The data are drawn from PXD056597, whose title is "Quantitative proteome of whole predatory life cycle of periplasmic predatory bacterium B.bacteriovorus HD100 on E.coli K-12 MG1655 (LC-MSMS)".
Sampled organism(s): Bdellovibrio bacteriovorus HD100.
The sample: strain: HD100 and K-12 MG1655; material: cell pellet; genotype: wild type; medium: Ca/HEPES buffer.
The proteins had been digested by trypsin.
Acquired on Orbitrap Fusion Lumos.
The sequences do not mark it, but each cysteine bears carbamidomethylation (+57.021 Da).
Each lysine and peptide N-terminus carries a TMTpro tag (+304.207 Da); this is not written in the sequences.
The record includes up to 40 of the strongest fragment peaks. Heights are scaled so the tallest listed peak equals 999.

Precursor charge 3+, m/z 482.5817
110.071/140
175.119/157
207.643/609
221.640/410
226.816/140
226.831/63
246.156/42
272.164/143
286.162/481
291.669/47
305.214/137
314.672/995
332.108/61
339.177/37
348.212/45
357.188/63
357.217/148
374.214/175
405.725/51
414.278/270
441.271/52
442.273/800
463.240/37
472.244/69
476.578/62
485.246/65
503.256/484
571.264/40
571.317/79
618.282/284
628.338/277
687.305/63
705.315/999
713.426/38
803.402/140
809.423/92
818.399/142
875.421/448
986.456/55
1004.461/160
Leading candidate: HEGLSDEQAR [very strong, 99%]
PTMs: only the fixed ones
Chemical formula: C53[13C]7H97N17[15N]2O22
Calculated monoisotopic mass: 1444.7231 Da
Protein match: NAD-dependent malic enzyme (maeA, Q6MJE4)
Interpreted peaks: imm(H) 110.07; y1 175.12; b1++ 221.64; y2 246.16; b2++ 286.16; whole tag 305.21; b3++ 314.67; SDE internal 332.11; y3-NH3 357.19; y3 374.21; b5-H2O++ 405.73; a1 414.28; b1 442.27; b6-H2O++ 463.24; b6++ 472.24; parent-H2O+++ 476.58; y4-H2O 485.25; y4 503.26; b2 571.32; y5 618.28; b3 628.34; y6-H2O 687.31; y6 705.32; y7 818.40; y8 875.42; y9-H2O 986.46; y9 1004.46